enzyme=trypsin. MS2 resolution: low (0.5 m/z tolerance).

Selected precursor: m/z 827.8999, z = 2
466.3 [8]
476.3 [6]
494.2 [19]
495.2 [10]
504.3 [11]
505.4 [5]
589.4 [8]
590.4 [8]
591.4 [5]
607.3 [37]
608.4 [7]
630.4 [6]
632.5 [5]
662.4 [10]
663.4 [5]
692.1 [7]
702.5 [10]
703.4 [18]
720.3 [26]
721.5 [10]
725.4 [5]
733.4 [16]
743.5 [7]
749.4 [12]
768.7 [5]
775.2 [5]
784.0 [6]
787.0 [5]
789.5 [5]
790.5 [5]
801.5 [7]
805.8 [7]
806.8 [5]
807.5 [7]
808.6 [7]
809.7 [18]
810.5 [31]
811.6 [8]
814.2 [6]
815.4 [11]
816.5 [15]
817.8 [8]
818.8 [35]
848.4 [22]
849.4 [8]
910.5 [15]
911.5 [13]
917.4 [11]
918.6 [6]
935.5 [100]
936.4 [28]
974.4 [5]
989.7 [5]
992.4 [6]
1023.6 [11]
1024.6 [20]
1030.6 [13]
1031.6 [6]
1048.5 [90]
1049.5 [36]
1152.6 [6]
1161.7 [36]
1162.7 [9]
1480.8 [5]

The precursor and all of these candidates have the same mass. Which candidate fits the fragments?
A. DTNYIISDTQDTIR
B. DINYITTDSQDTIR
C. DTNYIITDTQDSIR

Chosen: A (DTNYIISDTQDTIR).

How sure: 0.99
Peak assignments: 504.3 is y4, 632.5 is y5, 733.4 is y6, 848.4 is y7, 935.5 is y8, 1048.5 is y9, 1161.7 is y10, 494.2 is b4, 607.3 is b5, 720.3 is b6, 807.5 is b7, 1023.6 is b9, 1480.8 is b13, 917.4 is y8-H2O, 1030.6 is y9-H2O, 476.3 is b4-H2O, 589.4 is b5-H2O, 703.4 is b6-NH3, 789.5 is b7-H2O, 790.5 is b7-NH3, 466.3 is a4, 818.8 is precursor-H2O(2+), 505.4 is y4 13C, 608.4 is b5 13C, 721.5 is b6 13C, 849.4 is y7 13C, 918.6 is y8-H2O 13C, 936.4 is y8 13C, 1031.6 is y9-H2O 13C, 1049.5 is y9 13C, 1162.7 is y10 13C